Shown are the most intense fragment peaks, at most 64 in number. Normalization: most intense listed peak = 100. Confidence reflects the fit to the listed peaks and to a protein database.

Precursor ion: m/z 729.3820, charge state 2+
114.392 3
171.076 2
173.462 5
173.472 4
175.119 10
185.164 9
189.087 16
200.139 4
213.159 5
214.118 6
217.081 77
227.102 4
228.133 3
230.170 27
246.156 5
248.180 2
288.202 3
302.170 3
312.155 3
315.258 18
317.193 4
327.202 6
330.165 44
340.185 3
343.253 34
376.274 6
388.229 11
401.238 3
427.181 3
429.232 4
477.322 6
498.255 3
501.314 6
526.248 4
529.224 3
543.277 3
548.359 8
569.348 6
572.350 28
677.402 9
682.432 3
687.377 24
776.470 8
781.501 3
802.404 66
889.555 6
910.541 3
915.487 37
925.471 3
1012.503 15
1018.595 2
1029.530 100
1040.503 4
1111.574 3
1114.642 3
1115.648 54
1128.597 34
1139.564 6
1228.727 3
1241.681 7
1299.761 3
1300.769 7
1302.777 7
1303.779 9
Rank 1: SELVNIDDAIAAAR
Confidence in the match: very strong
Runners-up: none
Calculated monoisotopic mass: 1456.7522 Da
Mass error: -1.9 ppm
Intensity explained: 66%
Bond coverage: 12 of 13
Protein: Glucanase (CTHT_0042000, G0SAE6)
Residues: 87-100
Species: Chaetomium thermophilum
Order not shown by the fragments: S1-E2
Peak assignments:
175.119: y1
185.164: int(LV-CO)
189.087: a2
200.139: int(NI-CO)
213.159: int(LV)
214.118: int(VN)
217.081: b2
228.133: int(NI)
246.156: y2
302.170: a3
312.155: b3-H2O
317.193: y3
327.202: int(LVN)
330.165: b3
388.229: y4
401.238: a4
429.232: b4
501.314: y5
526.248: b5-NH3
543.277: b5
572.350: y6
687.377: y7
802.404: y8
915.487: y9
1012.503: y10-NH3
1029.530: y10
1111.574: y11-NH3
1128.597: y11
1241.681: y12

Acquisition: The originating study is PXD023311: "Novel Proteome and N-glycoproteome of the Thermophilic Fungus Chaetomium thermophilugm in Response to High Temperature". The origin of the sample is Thermochaetoides thermophila. Peptides were generated by digestion with trypsin. Instrument = Q Exactive Plus; fragmentation = HCD.